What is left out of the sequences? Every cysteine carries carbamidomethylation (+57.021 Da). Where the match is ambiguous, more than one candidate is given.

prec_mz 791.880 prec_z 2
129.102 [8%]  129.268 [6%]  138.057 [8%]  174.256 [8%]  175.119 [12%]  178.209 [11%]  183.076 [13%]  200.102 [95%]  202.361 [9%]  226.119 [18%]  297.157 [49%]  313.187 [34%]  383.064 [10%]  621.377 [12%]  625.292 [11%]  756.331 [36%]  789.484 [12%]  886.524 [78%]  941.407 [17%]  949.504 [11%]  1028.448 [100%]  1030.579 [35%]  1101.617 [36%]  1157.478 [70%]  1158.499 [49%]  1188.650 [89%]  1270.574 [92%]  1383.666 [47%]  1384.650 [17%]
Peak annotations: 175.12 = y1 | 625.29 = y5 | 756.33 = y6 | 941.41 = y8 | 1028.45 = y9 | 1157.48 = y10 | 1270.57 = y11 | 1383.67 = y12 | 200.10 = b2 | 313.19 = b3 | 183.08 = b2-NH3
Peptide candidates:
#1 AQLLESNAMYEASR (prob. 99%)
Chemical formula: C66H107N19O24S; Explained intensity: 53%; Bonds covered: 8 of 13; Source protein: Kinesin-like protein KIF21A (LOC113502230, A0A7E5WFQ2); Species: Trichoplusia ni

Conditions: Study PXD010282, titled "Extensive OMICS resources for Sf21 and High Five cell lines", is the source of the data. The study's record names Spodoptera frugiperda and Trichoplusia ni. Sample details: strain: High Five; material: cells; extract: tryptic peptides, high pH reversed-phase prefractionated; method: MaxQuant Andromeda peak list, HCD FTMS. enzyme=trypsin. Peaks come from MaxQuant's processed lists, in which most multiply charged fragments are given as 1+.